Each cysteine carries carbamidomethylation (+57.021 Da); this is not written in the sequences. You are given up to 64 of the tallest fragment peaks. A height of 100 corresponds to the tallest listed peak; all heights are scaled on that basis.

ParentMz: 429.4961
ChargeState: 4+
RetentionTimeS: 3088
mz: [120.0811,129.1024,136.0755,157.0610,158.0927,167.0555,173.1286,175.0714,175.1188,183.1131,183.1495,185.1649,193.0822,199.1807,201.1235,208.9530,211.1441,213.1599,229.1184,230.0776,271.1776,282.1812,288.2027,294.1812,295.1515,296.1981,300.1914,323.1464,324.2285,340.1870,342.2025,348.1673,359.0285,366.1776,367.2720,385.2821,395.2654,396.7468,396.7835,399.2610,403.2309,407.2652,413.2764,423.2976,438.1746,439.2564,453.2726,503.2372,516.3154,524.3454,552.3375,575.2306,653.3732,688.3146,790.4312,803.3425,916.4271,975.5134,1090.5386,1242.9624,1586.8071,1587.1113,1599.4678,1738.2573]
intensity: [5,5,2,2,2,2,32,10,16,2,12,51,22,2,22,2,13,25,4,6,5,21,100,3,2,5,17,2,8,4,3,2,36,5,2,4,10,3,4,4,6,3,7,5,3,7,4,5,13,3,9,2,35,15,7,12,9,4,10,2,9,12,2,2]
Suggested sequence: VISLVLDGGAHHLDLR, probability 0.99
Modifications: none; Elemental formula: C76H127N23O22; Monoisotopic mass: 1713.9526 Da; Mass error: +1.6 ppm; Share of listed intensity explained: 62%; Bonds covered: 11 of 15; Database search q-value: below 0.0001; Protein match: Family S28 unassigned peptidase (S28 family) (G4VRT6); Position in protein: 430-445; Taxon: Schistosoma mansoni; Measured neutral mass: 1713.955 Da; Residues the ladder does not order: V1-I2, V5-L6, G8-A10
Ion assignments: 158.0927 y1-NH3 | 173.1286 internal-IS-CO | 175.1188 y1 | 183.1131 internal-IS-H2O | 185.1649 a2 | 201.1235 internal-IS | 213.1599 b2 | 229.1184 internal-LD | 230.0776 internal-DGG | 271.1776 y2-NH3 | 282.1812 b3-H2O | 288.2027 y2 | 300.1914 b3 | 323.1464 internal-GGAH | 342.2025 internal-LDL | 366.1776 internal-HLD | 385.2821 a4 | 395.2654 b4-H2O | 403.2309 y3 | 413.2764 b4 | 503.2372 internal-HHLD | 516.3154 y4 | 653.3732 y5 | 790.4312 y6 | 975.5134 y9 | 1090.5386 y10

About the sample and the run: Sample species: Schistosoma mansoni. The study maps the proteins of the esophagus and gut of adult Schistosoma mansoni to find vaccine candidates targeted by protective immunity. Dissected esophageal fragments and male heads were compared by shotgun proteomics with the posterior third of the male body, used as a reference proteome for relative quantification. Proteins were proteolysed with trypsin.